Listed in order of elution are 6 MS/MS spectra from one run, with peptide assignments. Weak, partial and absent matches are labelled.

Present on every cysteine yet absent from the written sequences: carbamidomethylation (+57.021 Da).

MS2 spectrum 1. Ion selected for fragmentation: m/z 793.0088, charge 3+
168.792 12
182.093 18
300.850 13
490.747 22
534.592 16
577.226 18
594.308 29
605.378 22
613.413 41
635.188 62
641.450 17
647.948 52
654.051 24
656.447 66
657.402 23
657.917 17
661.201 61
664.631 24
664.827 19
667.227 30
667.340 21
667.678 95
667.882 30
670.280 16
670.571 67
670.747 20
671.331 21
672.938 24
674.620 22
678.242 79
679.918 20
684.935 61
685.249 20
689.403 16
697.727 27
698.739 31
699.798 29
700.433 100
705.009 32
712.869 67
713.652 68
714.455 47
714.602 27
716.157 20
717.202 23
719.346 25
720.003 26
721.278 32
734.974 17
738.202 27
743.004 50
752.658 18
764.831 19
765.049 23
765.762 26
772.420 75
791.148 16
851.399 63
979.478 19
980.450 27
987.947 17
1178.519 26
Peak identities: -
Likeliest peptide: none found

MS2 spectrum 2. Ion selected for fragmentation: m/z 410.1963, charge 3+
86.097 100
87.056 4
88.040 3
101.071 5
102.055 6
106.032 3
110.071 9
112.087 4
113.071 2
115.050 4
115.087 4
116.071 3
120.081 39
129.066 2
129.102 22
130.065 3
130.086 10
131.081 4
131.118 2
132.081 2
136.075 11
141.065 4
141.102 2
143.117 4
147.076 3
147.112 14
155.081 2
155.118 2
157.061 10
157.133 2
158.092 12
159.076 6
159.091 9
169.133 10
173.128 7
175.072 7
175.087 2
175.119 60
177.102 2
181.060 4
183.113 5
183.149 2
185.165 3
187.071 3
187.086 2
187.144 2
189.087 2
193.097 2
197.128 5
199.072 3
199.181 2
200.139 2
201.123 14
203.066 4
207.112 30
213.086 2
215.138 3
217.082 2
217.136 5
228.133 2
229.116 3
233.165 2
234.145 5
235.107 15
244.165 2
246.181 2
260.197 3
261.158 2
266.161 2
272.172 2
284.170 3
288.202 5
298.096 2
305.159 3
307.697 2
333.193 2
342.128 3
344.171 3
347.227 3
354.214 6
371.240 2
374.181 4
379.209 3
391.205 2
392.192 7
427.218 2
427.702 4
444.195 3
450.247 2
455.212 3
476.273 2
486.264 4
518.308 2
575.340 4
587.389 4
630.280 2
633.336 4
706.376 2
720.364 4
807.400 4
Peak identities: 147.112 -> y1 +K; 284.170 -> y2 +H; 444.195 -> y3 +C; 630.280 -> y4 +W; 129.102 -> y1-H2O; 130.086 -> y1-NH3; 266.161 -> y2-H2O; 427.702 -> y6-NH3^2; 102.055 -> a1; 217.082 -> a2; 86.097 -> immonium L/I; 88.040 -> immonium D; 101.071 -> immonium Q; 110.071 -> immonium H; 159.091 -> immonium W
Likeliest peptide: EDLQLWCHK
Estimated confidence: 55%

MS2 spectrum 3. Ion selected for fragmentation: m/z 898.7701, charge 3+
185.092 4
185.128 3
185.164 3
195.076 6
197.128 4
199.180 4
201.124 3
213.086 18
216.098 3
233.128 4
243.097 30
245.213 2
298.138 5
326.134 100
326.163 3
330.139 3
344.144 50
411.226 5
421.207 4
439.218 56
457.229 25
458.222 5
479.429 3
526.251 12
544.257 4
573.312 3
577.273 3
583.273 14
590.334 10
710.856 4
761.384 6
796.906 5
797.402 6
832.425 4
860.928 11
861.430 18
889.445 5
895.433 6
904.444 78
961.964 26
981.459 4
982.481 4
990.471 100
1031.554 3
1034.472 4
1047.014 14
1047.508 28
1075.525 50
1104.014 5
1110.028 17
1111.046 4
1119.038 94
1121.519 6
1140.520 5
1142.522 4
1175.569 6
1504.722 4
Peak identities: -
Likeliest peptide: none found

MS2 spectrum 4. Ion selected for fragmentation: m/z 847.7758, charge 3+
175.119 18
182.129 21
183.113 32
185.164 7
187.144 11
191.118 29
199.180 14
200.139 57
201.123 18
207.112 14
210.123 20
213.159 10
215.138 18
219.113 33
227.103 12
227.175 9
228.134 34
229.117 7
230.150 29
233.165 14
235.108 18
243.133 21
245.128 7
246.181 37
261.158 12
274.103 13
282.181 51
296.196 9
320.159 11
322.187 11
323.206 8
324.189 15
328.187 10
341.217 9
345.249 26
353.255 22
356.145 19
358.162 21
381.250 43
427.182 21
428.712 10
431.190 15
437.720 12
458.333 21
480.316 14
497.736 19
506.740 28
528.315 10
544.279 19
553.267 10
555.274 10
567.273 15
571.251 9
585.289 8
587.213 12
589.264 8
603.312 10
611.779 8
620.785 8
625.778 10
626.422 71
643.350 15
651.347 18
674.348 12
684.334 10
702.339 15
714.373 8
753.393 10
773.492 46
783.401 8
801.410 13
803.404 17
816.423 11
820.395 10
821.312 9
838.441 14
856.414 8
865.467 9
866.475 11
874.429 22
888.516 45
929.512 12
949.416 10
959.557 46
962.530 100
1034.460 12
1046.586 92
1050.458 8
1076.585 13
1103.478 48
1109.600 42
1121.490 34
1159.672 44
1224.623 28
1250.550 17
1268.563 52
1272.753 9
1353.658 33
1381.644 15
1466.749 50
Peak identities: -
Likeliest peptide: not identified
Some peaks fit a peptide that may have been co-isolated: QVLEDFPTISLEFR/2 at m/z 847.44, with 175.119 -> y1; 228.134 -> b2; 322.187 -> y2; 341.217 -> b3; 585.289 -> b5; 651.347 -> y5; 962.530 -> y8; 1109.600 -> y9; 1224.623 -> y10; 1466.749 -> y12

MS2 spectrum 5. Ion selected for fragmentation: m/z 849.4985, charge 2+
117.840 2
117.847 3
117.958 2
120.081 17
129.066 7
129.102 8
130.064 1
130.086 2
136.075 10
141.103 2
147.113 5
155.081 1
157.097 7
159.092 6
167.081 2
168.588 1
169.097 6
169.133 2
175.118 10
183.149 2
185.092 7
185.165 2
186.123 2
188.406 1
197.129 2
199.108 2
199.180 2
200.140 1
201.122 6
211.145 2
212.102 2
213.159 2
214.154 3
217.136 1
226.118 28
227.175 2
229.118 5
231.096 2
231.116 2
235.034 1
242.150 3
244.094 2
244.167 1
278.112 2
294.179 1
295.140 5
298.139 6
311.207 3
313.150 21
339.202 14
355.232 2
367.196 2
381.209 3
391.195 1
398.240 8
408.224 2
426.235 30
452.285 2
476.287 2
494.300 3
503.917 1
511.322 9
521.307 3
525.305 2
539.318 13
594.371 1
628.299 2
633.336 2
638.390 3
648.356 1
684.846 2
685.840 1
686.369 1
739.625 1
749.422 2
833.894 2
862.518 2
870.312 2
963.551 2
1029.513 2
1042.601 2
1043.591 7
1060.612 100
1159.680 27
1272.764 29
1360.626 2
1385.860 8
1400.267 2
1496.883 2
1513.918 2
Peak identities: 175.118 -> y1 +R; 749.422 -> y6; 862.518 -> y7 +L; 963.551 -> y8 +T; 1060.612 -> y9 +P; 1159.680 -> y10 +V; 1272.764 -> y11 +L; 1385.860 -> y12 +I; 1513.918 -> y13 +Q; 185.092 -> b2 +SP; 313.150 -> b3 +Q; 426.235 -> b4 +I; 539.318 -> b5 +L; 638.390 -> b6 +V; 1042.601 -> y9-H2O; 1043.591 -> y9-NH3; 1496.883 -> y13-NH3; 167.081 -> b2-H2O; 295.140 -> b3-H2O; 408.224 -> b4-H2O; 521.307 -> b5-H2O; 157.097 -> a2; 398.240 -> a4; 511.322 -> a5; 169.133 -> internal-VP-CO; 185.165 -> internal-LV-CO; 197.129 -> internal-VP; 199.108 -> internal-PT; 199.180 -> internal-IL-CO; 201.122 -> internal-LS; 213.159 -> internal-LV; 214.154 -> internal-QI-CO; 226.118 -> internal-PQ; 227.175 -> internal-IL; 242.150 -> internal-QI; 339.202 -> internal-PQI; 355.232 -> internal-QIL; 452.285 -> internal-PQIL; 120.081 -> immonium F
Likeliest peptide: SPQILVPTLFNLLSR
Estimated confidence: 99%
Formula: C79H132N20O21 | Calculated mass: 1696.9876 Da | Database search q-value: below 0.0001 | Protein match: HEAT repeat-containing protein 1 (HEATR1, Q9H583) | Taxon: Homo sapiens

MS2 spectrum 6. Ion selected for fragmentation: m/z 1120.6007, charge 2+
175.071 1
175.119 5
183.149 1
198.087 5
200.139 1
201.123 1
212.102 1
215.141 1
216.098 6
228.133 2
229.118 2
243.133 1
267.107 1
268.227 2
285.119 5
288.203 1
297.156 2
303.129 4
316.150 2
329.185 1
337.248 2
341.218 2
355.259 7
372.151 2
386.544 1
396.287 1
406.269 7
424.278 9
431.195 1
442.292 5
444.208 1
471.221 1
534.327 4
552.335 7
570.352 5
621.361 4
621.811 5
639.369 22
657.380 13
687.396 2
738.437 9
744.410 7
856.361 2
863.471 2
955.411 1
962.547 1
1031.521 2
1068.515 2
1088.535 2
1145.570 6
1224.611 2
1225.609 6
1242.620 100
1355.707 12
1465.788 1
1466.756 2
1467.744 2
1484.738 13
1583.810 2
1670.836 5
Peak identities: -
Likeliest peptide: no peptide assigned

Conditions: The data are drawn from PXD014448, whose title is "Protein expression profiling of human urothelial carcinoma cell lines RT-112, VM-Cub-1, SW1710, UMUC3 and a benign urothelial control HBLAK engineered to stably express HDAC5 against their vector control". The sample was prepared from Homo sapiens. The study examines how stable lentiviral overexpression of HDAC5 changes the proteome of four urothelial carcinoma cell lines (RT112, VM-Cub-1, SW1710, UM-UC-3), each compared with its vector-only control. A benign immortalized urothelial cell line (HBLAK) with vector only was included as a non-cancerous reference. Experimental condition: strain: VM-CUB-1; material: cultured cells; genotype: empty vector control; health: urothelial carcinoma; medium: DMEM GlutaMAX with 10% fetal calf serum. The digest was prepared with trypsin. Precursors were fragmented using HCD; instrument: Q Exactive.